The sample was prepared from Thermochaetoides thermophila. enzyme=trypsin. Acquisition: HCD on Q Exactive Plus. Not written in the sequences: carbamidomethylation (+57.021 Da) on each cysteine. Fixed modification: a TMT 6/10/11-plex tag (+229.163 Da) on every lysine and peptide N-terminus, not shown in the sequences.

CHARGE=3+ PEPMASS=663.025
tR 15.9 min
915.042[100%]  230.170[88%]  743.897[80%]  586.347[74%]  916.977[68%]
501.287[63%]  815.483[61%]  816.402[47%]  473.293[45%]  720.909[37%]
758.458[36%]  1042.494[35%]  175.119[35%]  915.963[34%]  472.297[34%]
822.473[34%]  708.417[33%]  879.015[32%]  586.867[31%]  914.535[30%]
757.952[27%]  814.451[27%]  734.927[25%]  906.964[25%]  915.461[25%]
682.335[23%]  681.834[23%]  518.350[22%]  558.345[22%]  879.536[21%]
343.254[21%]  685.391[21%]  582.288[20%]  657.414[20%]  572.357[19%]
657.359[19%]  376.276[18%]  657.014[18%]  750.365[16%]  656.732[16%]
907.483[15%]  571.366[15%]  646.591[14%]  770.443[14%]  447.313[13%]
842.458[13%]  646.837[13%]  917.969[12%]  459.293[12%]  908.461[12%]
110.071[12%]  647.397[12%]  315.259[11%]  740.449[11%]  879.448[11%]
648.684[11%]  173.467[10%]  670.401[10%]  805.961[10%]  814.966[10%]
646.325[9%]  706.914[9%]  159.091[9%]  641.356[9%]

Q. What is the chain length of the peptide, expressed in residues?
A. The peptide has 14 residues.

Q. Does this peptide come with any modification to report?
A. No, nothing to report.

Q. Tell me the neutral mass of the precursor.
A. The neutral mass is 1986.053 Da, from (m/z − 1.00728) × 3.

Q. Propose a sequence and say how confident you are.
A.
1. GVDSKPEPTAWGER	99%

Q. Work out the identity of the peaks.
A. W immonium (159.091), y1 (175.119), cleaved tag (230.170), b5++ (473.293), b3 (501.287), b7++ (586.347), prec-NH3+++ (657.359), b9++ (685.391), b10++ (720.909), y11++ (743.897), y7 (816.402), b12++ (842.458), y9 (1042.494)
Another precursor seems to contribute: LEVGGEKPAEAAK (3+, m/z 662.73): y1 (376.276), y2 (447.313), b2 (472.297), y3 (518.350), b3 (571.366), y4 (647.397), b6 (814.451), y6 (815.483)